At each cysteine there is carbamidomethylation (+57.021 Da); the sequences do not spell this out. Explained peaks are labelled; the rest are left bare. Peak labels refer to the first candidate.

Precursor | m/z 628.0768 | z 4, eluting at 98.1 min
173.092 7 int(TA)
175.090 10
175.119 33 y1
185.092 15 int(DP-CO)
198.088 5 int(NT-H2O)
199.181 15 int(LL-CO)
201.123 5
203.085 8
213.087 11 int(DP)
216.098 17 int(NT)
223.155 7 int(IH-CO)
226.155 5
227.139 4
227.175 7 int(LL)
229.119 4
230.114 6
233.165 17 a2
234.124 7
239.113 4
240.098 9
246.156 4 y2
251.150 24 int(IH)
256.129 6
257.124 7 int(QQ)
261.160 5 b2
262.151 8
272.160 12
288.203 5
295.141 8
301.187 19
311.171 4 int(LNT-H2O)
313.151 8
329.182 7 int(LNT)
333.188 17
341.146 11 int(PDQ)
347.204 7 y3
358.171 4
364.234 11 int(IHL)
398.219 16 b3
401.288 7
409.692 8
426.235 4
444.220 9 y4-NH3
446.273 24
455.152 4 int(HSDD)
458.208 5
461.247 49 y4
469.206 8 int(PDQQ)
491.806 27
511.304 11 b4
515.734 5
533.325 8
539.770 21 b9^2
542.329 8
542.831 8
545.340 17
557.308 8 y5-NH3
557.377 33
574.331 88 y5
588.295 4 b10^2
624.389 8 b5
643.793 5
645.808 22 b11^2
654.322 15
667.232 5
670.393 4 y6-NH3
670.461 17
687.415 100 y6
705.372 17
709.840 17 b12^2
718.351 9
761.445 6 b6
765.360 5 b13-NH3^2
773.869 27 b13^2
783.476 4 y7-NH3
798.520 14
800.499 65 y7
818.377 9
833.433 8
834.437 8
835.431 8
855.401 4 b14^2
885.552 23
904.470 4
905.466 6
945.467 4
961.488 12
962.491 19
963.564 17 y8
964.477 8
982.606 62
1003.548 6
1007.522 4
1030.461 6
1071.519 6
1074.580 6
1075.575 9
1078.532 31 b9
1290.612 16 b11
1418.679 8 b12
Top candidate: FIHLLHSDDPDQQYLILNTAR
Confidence in the match: 99%
Competing matches: none in contention
Mods: none | Formula: C113H173N31O34 | Calculated mass: 2508.2761 Da | Precursor mass error: +0.8 ppm | Matched intensity: 57% | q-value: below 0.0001 | Source protein: Vacuolar protein sorting-associated protein 35 (vps35, A0A8P4KKY5) | Location: 496-516 | Taxon: Dicentrarchus labrax

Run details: The sample material stems from Dicentrarchus labrax. Conditions of this sample: material: liver; time: 85 days of feeding. The proteins underwent trypsin digestion. Recorded on Q Exactive.